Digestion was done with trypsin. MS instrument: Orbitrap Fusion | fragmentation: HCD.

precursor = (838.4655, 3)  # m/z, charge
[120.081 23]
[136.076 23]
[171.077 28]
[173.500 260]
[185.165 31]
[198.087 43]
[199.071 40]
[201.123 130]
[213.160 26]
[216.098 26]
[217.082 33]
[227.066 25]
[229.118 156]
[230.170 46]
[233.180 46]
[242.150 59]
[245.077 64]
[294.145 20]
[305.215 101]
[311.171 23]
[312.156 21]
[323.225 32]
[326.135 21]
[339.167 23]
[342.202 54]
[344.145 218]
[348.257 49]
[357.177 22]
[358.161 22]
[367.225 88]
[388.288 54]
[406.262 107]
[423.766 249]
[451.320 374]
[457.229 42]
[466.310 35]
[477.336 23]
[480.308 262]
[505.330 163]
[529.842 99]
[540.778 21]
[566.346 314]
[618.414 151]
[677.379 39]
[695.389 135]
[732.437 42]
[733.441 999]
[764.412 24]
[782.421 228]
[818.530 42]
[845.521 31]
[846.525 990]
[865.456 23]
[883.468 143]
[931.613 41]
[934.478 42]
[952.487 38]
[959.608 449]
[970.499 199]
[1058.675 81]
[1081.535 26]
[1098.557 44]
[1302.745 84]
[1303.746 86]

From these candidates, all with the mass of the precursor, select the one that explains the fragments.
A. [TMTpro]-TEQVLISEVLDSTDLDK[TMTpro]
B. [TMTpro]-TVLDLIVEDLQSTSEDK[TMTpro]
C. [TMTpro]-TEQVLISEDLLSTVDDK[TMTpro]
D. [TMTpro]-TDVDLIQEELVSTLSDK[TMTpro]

Selected: B, [TMTpro]-TVLDLIVEDLQSTSEDK[TMTpro]. Matched b and y ions: 4 for A, 15 for B, 3 for C and 3 for D.

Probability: 0.99
Assignments:
- y1, 451.320
- y2, 566.346
- y3, 695.389
- y4, 782.421
- y5, 883.468
- y6, 970.499
- y7, 1098.557
- b1, 406.262
- b2, 505.330
- b3, 618.414
- b4, 733.441
- b5, 846.525
- b6, 959.608
- b7, 1058.675
- b9, 1302.745
- y3-18, 677.379
- y4-18, 764.412
- y5-18, 865.456
- y6-18, 952.487
- y7-17, 1081.535
- y7-18(2+), 540.778
- a2, 477.336
- a5, 818.530
- a6, 931.613
- int VL-28, 185.165
- int QS-18, 198.087
- int SE-18, 199.071
- int LD-28, 201.123
- int VL, 213.160
- int QS, 216.098
- int SE, 217.082
- int ED-18, 227.066
- int LD, 229.118
- int LQ, 242.150
- int ED, 245.077
- int VED-18, 326.135
- int LDL, 342.202
- int VED, 344.145
- int DLQ, 357.177
- int EDL, 358.161
- int IVED, 457.229
- tag ion, 305.215
- b9 M+1, 1303.746